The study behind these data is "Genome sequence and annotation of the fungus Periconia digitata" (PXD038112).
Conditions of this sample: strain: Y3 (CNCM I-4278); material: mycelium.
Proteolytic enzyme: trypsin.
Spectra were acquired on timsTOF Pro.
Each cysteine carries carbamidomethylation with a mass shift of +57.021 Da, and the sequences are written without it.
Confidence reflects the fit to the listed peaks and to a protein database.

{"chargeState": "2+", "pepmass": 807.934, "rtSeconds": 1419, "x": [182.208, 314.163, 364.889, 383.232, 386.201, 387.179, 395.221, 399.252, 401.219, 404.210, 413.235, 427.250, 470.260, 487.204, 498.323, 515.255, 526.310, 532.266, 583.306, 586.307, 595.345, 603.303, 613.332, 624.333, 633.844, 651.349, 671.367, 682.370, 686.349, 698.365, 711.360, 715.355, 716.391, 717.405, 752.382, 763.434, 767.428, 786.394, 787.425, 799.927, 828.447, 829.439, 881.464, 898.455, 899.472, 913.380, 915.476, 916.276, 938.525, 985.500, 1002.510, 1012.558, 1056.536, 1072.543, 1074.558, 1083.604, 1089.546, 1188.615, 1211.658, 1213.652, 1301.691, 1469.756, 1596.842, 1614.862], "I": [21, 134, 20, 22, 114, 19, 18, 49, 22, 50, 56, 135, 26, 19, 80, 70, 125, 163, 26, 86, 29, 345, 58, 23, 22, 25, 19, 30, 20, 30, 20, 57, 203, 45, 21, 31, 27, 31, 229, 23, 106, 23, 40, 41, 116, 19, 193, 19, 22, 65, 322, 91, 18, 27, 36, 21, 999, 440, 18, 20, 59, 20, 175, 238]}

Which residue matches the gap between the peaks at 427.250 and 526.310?
A residue mass of 99.068, that of valine (V), matches the observed gap of 99.060.

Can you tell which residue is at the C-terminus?
Lysine (K).

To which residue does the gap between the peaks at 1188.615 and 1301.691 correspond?
For a gap of 113.076, the match is leucine or isoleucine (L/I), with residue mass 113.084.

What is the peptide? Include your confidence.
LAEIVSSQAIAQQEK
Certainty: 0.99

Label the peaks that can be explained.
314.163: b3, 386.201: y3-H2O, 387.179: y3-NH3, 404.210: y3, 413.235: int(AEIV), 427.250: b4, 498.323: a5, 526.310: b5, 532.266: y4, 595.345: b6-H2O, 603.303: y5, 651.349: y12(2+), 682.370: b7-H2O, 698.365: y6-H2O, 716.391: y6, 787.425: y7, 828.447: b8, 881.464: b9-H2O, 898.455: y8-NH3, 899.472: b9, 915.476: y8, 985.500: y9-NH3, 1002.510: y9, 1012.558: b10, 1083.604: b11, 1089.546: y10, 1188.615: y11, 1211.658: b12, 1301.691: y12, 1614.862: precursor

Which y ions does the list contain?
y3, y4, y5, y6, y7, y8, y9, y10, y11 and y12.

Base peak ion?
Peak at m/z 1089.546, assigned y10: the last 10 residues (SSQAIAQQEK), charge 1+.

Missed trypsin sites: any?
There are none.